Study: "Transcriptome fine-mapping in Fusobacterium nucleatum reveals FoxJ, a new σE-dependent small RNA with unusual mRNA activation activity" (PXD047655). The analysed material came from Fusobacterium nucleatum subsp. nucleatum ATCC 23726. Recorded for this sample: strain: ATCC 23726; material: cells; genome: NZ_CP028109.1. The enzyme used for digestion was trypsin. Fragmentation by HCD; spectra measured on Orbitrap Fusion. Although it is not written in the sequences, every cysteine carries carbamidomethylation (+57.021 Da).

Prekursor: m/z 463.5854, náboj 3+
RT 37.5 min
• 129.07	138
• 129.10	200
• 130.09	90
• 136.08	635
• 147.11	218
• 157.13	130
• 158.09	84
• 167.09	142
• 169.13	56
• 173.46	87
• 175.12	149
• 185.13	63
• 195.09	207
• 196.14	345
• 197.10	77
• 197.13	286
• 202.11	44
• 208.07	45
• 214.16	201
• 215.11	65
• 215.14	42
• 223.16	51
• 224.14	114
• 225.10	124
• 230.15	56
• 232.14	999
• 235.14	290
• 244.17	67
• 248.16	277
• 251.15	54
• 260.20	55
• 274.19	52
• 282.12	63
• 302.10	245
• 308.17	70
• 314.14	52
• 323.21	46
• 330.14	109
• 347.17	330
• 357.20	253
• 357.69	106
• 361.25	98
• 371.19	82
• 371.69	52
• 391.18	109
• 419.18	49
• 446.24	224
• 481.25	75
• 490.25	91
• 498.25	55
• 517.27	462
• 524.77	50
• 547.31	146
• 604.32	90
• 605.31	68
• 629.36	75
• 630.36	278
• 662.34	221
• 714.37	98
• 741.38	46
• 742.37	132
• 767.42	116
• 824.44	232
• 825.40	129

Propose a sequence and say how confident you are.
QIVSHGHIAVN[Deamidated]GR [near certain]

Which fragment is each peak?
232.14: y2; 517.27: y5; 347.17: y3; 630.36: y6; 824.44: y8; 446.24: y4; 195.09: int. HG; 214.16: a2; 175.12: y1; 167.09: int. HG-CO; 742.37: b7-NH3; 157.13: int. IA-CO; 225.10: int. SH; 767.42: y7; 224.14: b2-H2O; 330.14: y3-NH3; 604.32: b6-H2O; 158.09: y1-NH3; 371.19: b7-H2O 2+; 197.10: int. SH-CO; 481.25: y9 2+; 308.17: int. GHI; 605.31: b6-NH3; 215.11: y2-NH3; 282.12: int. SHG; 185.13: int. IA; 251.15: int. HI; 371.69: b7-NH3 2+; 223.16: int. HI-CO; 524.77: y10 2+; 419.18: int. SHGH; 323.21: b3-H2O; 741.38: b7-H2O